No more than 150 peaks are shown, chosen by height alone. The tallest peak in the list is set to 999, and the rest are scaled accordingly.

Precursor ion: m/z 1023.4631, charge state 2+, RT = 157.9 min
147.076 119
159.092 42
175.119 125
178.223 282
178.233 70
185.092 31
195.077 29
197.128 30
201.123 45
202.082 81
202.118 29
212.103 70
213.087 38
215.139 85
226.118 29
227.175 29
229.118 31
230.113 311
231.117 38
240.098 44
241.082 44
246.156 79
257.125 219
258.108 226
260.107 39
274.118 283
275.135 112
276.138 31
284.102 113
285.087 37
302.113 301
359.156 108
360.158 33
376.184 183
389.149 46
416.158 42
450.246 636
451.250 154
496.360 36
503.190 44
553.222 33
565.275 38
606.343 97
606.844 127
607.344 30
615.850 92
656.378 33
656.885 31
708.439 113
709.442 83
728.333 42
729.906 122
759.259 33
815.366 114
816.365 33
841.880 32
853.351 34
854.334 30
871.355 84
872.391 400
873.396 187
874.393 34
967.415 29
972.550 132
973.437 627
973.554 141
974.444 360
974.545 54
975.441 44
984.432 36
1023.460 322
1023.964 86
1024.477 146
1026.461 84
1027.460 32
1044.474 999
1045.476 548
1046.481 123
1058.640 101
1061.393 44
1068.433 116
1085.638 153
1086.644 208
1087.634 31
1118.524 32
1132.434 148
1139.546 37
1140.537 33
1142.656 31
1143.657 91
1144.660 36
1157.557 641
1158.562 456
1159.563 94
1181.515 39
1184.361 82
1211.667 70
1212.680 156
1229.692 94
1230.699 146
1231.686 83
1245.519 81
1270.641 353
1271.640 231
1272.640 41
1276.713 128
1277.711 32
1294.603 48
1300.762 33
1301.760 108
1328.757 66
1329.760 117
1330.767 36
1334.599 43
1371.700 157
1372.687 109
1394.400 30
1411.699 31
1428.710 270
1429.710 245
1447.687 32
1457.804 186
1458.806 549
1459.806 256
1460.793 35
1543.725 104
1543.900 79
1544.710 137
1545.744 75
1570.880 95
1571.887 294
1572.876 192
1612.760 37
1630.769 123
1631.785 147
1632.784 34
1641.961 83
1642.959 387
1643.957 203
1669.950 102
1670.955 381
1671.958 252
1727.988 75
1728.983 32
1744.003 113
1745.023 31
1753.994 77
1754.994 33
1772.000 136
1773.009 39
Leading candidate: DWNSDGTLLATGSYDGFAR
Match confidence: 99%
PTMs: none
Elemental formula: C89H128N24O32
Calculated monoisotopic mass: 2044.9126 Da
Mass error: -0.5 ppm
Share of listed intensity explained: 50%
Cleavages seen: 16 of 18
From protein: F-box-like/WD repeat-containing protein TBL1X (Tbl1x, Q9QXE7)
Organism: Mus musculus
Termini: one end was not made by the enzyme
Residues whose order the peaks leave open: D1-W2, G16-F17
Marked peaks: 175.119 = y1 +R, 246.156 = y2 +A, 450.246 = y4 +GF, 565.275 = y5 +D, 728.333 = y6 +Y, 815.366 = y7 +S, 872.391 = y8 +G, 973.437 = y9 +T, 1044.474 = y10 +A, 1157.557 = y11 +L, 1270.641 = y12 +L, 1371.700 = y13 +T, 1428.710 = y14 +G, 1543.725 = y15 +D, 1630.769 = y16 +S, 302.113 = b2 +DW, 416.158 = b3 +N, 503.190 = b4 +S, 1026.461 = y10-H2O, 1139.546 = y11-H2O, 1612.760 = y16-H2O, 284.102 = b2-H2O, 759.259 = b7-NH3, 871.355 = b8-H2O, 274.118 = a2, 1023.460 = prec^2, 197.128 = internal TL-H2O, 202.082 = internal NS, 212.103 = internal ATG-H2O, 215.139 = internal TL, 227.175 = internal LL, 230.113 = internal ATG, 159.092 = imm W, 231.117 = internal ATG isotope, 451.250 = y4 isotope, 816.365 = y7 isotope, 873.396 = y8 isotope, 874.393 = y8 2nd isotope, 974.444 = y9 isotope, 975.441 = y9 2nd isotope, 1023.964 = prec^2 isotope, 1027.460 = y10-H2O isotope, 1045.476 = y10 isotope, 1046.481 = y10 2nd isotope, 1158.562 = y11 isotope, 1159.563 = y11 2nd isotope, 1271.640 = y12 isotope, 1272.640 = y12 2nd isotope, 1429.710 = y14 isotope, 1631.785 = y16 isotope, 1632.784 = y16 2nd isotope

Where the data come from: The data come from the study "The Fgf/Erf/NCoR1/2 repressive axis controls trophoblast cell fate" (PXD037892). The sample is from Mus musculus. Digested with trypsin. Fragmentation method: HCD.